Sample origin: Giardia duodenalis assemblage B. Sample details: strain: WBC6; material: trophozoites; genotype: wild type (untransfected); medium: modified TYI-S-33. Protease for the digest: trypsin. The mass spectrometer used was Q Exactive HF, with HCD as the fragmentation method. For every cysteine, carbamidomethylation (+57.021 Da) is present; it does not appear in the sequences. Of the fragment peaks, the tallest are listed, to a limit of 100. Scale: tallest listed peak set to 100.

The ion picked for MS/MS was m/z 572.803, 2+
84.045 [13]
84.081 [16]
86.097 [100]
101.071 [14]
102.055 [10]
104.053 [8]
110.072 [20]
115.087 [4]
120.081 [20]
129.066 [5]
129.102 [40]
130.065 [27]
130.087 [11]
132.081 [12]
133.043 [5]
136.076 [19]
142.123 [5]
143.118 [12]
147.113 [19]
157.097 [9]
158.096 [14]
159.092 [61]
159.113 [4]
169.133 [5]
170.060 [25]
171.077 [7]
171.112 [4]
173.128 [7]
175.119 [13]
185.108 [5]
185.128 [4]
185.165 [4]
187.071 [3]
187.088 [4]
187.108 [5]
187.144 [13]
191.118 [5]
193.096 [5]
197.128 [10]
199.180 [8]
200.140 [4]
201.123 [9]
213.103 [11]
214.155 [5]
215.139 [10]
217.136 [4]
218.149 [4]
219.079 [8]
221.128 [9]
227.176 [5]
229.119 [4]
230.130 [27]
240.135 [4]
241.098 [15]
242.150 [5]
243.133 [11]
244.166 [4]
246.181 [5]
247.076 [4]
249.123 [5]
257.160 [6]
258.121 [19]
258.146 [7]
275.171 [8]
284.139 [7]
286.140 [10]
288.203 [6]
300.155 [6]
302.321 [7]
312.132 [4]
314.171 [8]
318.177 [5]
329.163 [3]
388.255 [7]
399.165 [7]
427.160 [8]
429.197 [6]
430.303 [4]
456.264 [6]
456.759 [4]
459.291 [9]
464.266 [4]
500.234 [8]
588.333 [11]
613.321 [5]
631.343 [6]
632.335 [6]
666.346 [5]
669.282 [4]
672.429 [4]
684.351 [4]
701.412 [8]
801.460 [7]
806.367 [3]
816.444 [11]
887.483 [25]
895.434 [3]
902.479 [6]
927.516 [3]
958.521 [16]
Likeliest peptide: WAADLEALQK
Certainty: confident
Mods: none
Chemical formula: C52H81N13O16
Calculated monoisotopic mass: 1143.5924 Da
Matched intensity: 45%
Backbone bonds with an ion: 9 of 9
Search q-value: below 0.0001
Species: Giardia duodenalis
Neutral mass: 1143.591 Da
Order taken from the database: none
Peak labels:
imm(L/I): 86.097
imm(W): 159.092
y1-H2O: 129.102
a2: 230.130
y8: 887.483
y1: 147.113
b2: 258.121
imm(K-NH3): 84.081
y9: 958.521
imm(Q): 101.071
imm(E-H2O): 84.045
y1-NH3: 130.087
y7: 816.444
y5: 588.333
imm(E): 102.055
y4: 459.291
y2: 275.171
y6: 701.412
internal LEA: 314.171
y3: 388.255
y2-NH3: 258.146
internal ADL: 300.155
y2-H2O: 257.160
internal ADLE: 429.197
b3: 329.163